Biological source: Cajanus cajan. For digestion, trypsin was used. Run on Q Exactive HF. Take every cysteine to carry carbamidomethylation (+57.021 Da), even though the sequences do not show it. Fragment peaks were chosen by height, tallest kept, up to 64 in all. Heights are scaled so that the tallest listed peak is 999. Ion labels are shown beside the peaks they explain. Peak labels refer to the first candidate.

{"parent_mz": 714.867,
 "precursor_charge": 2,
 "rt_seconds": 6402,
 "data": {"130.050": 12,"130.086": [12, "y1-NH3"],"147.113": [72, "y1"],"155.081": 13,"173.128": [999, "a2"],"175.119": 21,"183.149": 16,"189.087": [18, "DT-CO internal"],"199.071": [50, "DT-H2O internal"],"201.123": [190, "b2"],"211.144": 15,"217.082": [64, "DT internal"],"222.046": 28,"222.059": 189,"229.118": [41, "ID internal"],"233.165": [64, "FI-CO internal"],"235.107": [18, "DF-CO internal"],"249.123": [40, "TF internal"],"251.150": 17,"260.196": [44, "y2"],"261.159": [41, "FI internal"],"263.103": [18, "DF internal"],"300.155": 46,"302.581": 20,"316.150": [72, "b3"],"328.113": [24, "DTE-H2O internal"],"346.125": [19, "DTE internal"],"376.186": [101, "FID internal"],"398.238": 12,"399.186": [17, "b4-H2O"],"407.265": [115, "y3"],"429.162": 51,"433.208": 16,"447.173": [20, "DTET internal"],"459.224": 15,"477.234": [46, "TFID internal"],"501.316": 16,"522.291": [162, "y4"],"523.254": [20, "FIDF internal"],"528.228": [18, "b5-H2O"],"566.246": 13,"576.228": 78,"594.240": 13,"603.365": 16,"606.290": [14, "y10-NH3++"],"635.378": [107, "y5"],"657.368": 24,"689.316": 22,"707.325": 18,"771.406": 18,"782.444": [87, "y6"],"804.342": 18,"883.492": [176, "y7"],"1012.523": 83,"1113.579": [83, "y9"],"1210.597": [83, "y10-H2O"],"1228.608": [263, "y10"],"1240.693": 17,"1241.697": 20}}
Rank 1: SIDTETFIDFLK, near certain
Monoisotopic mass: 1427.7184 Da | Explained intensity: 79% | Bonds covered: 9 of 11 | Protein: soluble epoxide hydrolase (KK1_031316, A0A151RX11) | Location: 386-397 | Species: Cajanus cajan | Order taken from the database: S1-I2, T4-E5